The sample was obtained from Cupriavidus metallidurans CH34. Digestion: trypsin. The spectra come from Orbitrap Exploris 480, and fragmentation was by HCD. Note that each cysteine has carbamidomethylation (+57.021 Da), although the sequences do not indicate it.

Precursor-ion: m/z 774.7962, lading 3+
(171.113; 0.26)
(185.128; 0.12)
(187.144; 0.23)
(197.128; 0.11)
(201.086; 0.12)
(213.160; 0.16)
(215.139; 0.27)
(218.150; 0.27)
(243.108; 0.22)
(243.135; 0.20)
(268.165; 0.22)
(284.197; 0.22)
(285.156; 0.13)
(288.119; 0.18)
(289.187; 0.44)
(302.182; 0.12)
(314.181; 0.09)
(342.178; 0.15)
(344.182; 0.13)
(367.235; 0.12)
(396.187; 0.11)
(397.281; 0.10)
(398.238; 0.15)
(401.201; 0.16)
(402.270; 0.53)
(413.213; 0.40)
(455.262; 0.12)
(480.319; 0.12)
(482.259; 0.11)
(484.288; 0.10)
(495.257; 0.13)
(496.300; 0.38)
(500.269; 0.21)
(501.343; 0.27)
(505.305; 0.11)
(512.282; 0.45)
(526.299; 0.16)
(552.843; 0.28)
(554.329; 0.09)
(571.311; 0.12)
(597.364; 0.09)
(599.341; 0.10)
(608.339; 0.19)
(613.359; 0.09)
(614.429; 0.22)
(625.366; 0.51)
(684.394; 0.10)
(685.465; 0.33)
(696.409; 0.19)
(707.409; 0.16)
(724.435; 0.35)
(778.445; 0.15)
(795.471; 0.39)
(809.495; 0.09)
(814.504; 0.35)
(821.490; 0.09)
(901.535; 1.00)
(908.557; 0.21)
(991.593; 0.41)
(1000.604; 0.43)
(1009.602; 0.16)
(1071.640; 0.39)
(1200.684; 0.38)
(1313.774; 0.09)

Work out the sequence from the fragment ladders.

Neutral mass 2321.367 Da (precursor m/z 774.7962, 3+).

With water plus a proton (19.018) as the starting point, the y ladder from the C-terminus reads:
y2 218.150: +199.132 = a gap consistent with A + K
y3 289.187: +71.037 = A
y4 402.270: +113.083 = L/I
y5 501.343: +99.073 = V
y6 614.429: +113.086 = L/I
y7 685.465: +71.036 = A
y8 814.504: +129.039 = E
y9 901.535: +87.031 = S
y10 1000.604: +99.069 = V
y11 1071.640: +71.036 = A
y12 1200.684: +129.044 = E
y13 1313.774: +113.090 = L/I
What remains between the final y ion and the whole peptide (MH+)? 1008.60 = residues left unassigned

b-ion series, N-terminus onward, starting at 1.007 (a proton):
b2 171.113: +170.106 = a gap consistent with A + V, or G + L/I
b3 285.156: +114.043 = N
b4 413.213: +128.057 = Q
b5 512.282: +99.069 = V
b6 625.366: +113.084 = L/I
b7 724.435: +99.069 = V
b8 795.471: +71.036 = A
b9 908.557: +113.086 = L/I
b10 1009.602: +101.045 = T

The steps fix <gap 170.106>NQVLVALTLEAVSEALVLA<gap 199.132>, where a mass stands for residues that they leave open. L = Leu or Ile.

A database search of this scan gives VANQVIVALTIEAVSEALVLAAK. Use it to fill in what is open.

170.106 = VA (calculated 170.106)
199.132 = AK (calculated 199.132)
The peptide's calculated mass is 2321.357 Da.

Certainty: 99%
Marked peaks:
- y2, 218.150
- y3, 289.187
- y4, 402.270
- y5, 501.343
- y6, 614.429
- y7, 685.465
- y8, 814.504
- y9, 901.535
- y10, 1000.604
- y11, 1071.640
- y12, 1200.684
- y13, 1313.774
- b2, 171.113
- b3, 285.156
- b4, 413.213
- b5, 512.282
- b6, 625.366
- b7, 724.435
- b8, 795.471
- b9, 908.557
- b10, 1009.602
- b4-NH3, 396.187
- b5-NH3, 495.257
- b6-NH3, 608.339
- b7-NH3, 707.409
- b8-NH3, 778.445
- b10-H2O, 991.593
- a5, 484.288
- int(AL), 185.128
- int(LT-CO), 187.144
- int(LT-H2O), 197.128
- int(EA), 201.086
- int(VI), 213.160
- int(LT), 215.139
- int(NQ), 243.108
- int(IE), 243.135
- int(IVA), 284.197
- int(SEA), 288.119
- int(NQV), 342.178
- int(TIE), 344.182
- int(IVAL), 397.281
- int(SEAL), 401.201
- int(NQVI), 455.262